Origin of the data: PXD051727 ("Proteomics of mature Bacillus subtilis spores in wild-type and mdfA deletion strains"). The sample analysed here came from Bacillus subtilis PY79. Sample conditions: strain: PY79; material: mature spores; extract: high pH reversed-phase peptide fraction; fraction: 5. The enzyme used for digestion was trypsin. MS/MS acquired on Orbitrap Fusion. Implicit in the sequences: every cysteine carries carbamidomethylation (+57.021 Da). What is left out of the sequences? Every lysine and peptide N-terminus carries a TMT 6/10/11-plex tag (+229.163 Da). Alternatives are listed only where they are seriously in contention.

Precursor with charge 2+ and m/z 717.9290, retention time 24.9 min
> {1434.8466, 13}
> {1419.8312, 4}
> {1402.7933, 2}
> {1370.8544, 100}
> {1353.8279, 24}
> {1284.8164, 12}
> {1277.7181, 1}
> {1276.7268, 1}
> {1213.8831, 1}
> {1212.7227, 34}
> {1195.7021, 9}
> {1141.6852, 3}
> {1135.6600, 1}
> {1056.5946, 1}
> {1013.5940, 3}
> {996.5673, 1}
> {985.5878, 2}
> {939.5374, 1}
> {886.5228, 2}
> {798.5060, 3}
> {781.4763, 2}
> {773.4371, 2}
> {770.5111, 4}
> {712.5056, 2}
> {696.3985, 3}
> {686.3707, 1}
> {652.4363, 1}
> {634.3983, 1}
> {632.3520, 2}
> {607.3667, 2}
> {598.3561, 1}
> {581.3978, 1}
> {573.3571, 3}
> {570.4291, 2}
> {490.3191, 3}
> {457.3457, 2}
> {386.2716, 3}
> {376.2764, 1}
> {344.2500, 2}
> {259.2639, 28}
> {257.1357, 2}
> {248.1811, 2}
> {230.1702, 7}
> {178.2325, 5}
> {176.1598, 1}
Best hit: RVIAEM(ox)GGK
Est. probability: 90%
Mods: oxidation on M6
Calculated mass: 1433.8430 Da
Matched intensity: 17%
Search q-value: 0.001
What each peak is:
- 230.1702: tag ion
- 376.2764: y1
- 386.2716: b1
- 457.3457: a2
- 490.3191: y3
- 570.4291: a3
- 573.3571: y4-CH4SO
- 581.3978: b3-NH3
- 652.4363: b4-NH3
- 770.5111: a5
- 773.4371: y6-CH4SO
- 781.4763: b5-NH3
- 798.5060: b5
- 886.5228: y7-CH4SO
- 985.5878: y8-CH4SO
- 1434.8466: precursor